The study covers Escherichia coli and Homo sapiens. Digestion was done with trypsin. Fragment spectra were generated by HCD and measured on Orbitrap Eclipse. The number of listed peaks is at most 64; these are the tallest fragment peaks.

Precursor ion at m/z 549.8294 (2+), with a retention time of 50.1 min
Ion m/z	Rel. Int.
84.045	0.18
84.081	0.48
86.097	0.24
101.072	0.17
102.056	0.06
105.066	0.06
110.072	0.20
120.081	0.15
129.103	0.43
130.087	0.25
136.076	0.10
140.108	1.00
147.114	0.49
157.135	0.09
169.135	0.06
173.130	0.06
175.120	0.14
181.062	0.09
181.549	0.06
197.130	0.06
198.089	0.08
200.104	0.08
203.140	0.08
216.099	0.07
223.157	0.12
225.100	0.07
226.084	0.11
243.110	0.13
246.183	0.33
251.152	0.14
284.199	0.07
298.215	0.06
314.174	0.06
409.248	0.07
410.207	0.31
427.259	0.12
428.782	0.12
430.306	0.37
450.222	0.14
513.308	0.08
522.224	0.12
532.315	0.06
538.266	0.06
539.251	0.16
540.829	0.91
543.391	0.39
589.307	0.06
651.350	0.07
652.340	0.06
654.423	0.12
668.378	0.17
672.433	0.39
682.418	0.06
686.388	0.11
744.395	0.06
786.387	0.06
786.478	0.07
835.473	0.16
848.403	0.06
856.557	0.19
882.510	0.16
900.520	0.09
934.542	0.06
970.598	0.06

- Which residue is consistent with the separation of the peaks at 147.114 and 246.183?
  Gap of 99.069 observed, consistent with residue mass 99.068 for valine (V).

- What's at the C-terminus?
  Lysine, i.e. K.

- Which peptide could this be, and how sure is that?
  QNK[Propionyl]ELK[Propionyl]VK
Probability: 90%

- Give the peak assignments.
  147.114 y1 +K
246.183 y2 +V
430.306 y3 +K[Propionyl]
543.391 y4 +L
672.433 y5 +E
856.557 y6 +K[Propionyl]
428.782 y6 2+
970.598 y7 +N
243.110 b2 +QN
129.103 y1-H2O
130.087 y1-NH3
654.423 y5-H2O
225.100 b2-H2O
226.084 b2-NH3
410.207 b3-NH3
538.266 b4-H2O
539.251 b4-NH3
651.350 b5-H2O
652.340 b5-NH3
835.473 b6-H2O
934.542 b7-H2O
101.072 a1
540.829 precursor-H2O 2+
284.199 int. K[Propionyl]V
298.215 int. LK[Propionyl]
314.174 int. K[Propionyl]E
409.248 int. K[Propionyl]EL-H2O
427.259 int. K[Propionyl]EL
84.045 immonium E-H2O
84.081 immonium K-NH3
86.097 immonium L/I
102.056 immonium E

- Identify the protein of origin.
  Myosin-9 (MYH9, P35579, Homo sapiens), residues 1786 to 1793.

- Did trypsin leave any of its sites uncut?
  None were missed.

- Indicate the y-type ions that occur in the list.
  y1, y2, y3, y4, y5, y6 and y7.